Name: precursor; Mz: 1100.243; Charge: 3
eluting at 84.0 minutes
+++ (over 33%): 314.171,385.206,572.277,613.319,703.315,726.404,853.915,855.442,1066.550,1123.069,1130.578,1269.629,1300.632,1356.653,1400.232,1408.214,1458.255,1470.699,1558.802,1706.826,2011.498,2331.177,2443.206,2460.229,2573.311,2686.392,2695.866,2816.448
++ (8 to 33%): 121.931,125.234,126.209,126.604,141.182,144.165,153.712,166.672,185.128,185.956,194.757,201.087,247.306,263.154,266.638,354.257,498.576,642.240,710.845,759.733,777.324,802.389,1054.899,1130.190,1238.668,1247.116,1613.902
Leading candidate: ALEAVELLEAQALQIHVNSPQELVMPEGNR (0.99)
Mods: none
Intensity explained: 62%
Cleavages seen: 18 of 29
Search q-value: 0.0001
Protein: Isopentenyl-diphosphate delta-isomerase (fni, P58052)
Residues: 134-163
Protein's organism: Staphylococcus aureus
Fragment annotation: 185.128 b2, 201.087 internal-EA, 314.171 b3, 385.206 b4, 572.277 y5, 613.319 b6, 703.315 y6, 726.404 b7, 802.389 y7, 853.915 y15^2, 1066.550 y19^2, 1130.578 y20^2, 1238.668 b12, 1269.629 y11, 1356.653 y12, 1408.214 y25^2, 1470.699 y13, 1706.826 y15, 2331.177 y21, 2443.206 y22-NH3, 2460.229 y22, 2573.311 y23, 2686.392 y24

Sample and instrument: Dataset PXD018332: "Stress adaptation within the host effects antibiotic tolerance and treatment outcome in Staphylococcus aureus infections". The sample was obtained from Staphylococcus aureus. Recorded for this sample: extract: insoluble protein fraction, trypsin digest. Proteolysis: trypsin. Mass spectrometer used: Q Exactive.